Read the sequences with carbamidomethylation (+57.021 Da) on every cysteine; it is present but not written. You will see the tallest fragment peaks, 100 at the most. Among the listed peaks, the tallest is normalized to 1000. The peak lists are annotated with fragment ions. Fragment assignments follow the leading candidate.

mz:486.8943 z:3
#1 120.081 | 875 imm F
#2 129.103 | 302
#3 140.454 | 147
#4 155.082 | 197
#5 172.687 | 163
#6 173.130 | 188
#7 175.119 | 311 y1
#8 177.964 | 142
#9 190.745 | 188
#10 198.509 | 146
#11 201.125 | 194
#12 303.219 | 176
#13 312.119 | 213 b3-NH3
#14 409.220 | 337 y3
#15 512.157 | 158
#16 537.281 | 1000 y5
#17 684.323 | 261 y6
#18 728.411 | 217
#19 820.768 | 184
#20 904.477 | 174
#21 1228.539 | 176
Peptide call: QAEAIDFM(ox)GASFR
Certainty: probable, 90%
Next best: nothing close
Modified residues: oxidation on M8; Elemental formula: C63H95N17O21S; Error: +0.1 ppm; Matched intensity: 52%; Bond coverage: 4 of 12; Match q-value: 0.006; Order not fixed by the main ion series: Q1-F7, G9-A10, S11-F12

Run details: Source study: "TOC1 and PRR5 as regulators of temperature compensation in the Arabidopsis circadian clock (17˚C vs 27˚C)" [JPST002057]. Sample source (organism): Arabidopsis thaliana. The study asks how the Arabidopsis circadian clock keeps a near-24 h period across ambient temperatures, focusing on the clock repressors TOC1 and PRR5 and their temperature-dependent ubiquitination and degradation by the E3 ligase LKP2. Proteins were subjected to digestion with trypsin. The peptide ions were fragmented by HCD; the mass spectrometer was Orbitrap Exploris 480.